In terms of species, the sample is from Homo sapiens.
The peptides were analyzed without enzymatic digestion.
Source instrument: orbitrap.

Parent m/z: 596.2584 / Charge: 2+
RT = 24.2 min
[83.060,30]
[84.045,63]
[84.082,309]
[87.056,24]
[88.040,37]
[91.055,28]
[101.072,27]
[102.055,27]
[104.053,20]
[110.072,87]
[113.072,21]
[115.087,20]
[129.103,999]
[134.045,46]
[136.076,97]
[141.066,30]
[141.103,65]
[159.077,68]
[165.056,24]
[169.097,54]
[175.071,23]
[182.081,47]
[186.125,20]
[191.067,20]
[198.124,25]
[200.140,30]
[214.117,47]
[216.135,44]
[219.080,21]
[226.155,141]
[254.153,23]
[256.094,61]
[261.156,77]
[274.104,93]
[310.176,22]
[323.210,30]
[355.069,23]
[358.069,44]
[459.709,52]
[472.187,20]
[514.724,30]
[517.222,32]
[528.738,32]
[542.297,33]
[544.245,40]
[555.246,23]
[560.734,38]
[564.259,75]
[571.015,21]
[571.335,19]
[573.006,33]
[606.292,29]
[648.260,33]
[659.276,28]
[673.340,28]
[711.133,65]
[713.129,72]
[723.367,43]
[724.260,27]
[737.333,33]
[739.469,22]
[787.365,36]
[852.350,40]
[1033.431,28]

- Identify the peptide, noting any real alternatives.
  ASDMKDM(ox)SKY, probability 99%

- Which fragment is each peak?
  182.081 = y1, 310.176 = y2, 544.245 = y4, 659.276 = y5, 787.365 = y6, 459.709 = y7++, 1033.431 = y8, 517.222 = y8++, 560.734 = y9++, 159.077 = b2, 274.104 = b3, 648.260 = b6, 723.367 = y6-CH4SO, 528.738 = y9-CH4SO++, 141.066 = b2-H2O, 256.094 = b3-H2O, 564.259 = parent-CH4SO++, 84.082 = imm K-NH3, 88.040 = imm D, 104.053 = imm M, 136.076 = imm Y

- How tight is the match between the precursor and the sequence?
  Theoretical m/z 596.2547; mass error +6.3 ppm.

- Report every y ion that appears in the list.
  y1, y2, y4, y5, y6, y7, y8 and y9.

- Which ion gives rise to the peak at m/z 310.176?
  m/z 310.176 = y2; the last 2 residues (KY), charge 1+.

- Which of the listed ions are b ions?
  b2, b3 and b6.